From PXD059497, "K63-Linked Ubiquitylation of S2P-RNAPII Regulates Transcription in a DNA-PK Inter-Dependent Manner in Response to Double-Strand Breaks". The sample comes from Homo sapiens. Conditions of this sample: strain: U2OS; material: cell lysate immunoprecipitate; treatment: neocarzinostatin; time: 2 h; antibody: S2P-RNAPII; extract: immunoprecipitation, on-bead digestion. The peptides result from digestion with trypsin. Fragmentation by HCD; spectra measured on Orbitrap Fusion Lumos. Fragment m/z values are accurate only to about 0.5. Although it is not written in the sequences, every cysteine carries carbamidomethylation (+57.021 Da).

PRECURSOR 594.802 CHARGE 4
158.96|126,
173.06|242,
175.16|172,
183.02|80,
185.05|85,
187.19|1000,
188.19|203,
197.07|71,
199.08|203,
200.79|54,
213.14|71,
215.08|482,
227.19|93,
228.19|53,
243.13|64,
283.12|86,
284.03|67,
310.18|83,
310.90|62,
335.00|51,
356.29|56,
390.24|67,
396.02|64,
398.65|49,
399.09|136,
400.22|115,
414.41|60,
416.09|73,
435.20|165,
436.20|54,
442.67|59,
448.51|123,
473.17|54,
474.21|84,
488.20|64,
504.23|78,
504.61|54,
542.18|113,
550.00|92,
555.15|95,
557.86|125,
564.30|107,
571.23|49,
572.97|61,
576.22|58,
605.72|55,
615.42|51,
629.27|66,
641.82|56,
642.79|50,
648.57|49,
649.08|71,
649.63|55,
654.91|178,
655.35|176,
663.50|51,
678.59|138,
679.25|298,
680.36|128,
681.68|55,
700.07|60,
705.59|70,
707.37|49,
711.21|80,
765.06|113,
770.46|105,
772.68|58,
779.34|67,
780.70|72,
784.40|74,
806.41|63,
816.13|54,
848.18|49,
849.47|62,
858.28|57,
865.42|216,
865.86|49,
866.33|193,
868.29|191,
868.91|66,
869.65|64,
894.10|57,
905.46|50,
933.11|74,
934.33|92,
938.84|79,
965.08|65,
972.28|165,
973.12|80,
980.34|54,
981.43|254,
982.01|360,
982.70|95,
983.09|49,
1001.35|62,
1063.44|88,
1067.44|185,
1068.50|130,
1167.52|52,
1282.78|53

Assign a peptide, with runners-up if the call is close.
TLEAPEGIRDKVSDWDEFLR [99%]

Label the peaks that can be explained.
| m/z | ion |
|---|---|
| 175.16 | y1 +R |
| 435.20 | y3 +FL |
| 564.30 | y4 +E |
| 679.25 | y5 +D |
| 865.42 | y6 +W |
| 980.34 | y7 +D |
| 1067.44 | y8 +S |
| 868.29 | y14^2 |
| 933.11 | y15^2 +E |
| 981.43 | y16^2 +P |
| 654.91 | y16^3 |
| 678.59 | y17^3 +A |
| 215.08 | b2 +TL |
| 542.18 | b10^2 |
| 655.35 | b12^2 +KV |
| 849.47 | b15^2 +SDW |
| 197.07 | b2-H2O |
| 187.19 | a2 |
| 158.96 | imm. W |
| 436.20 | y3+i |
| 680.36 | y5+i |
| 1068.50 | y8+i |

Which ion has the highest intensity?
Ion a2 is the peak at m/z 187.19: the first 2 residues (TL), charge 1+, minus CO.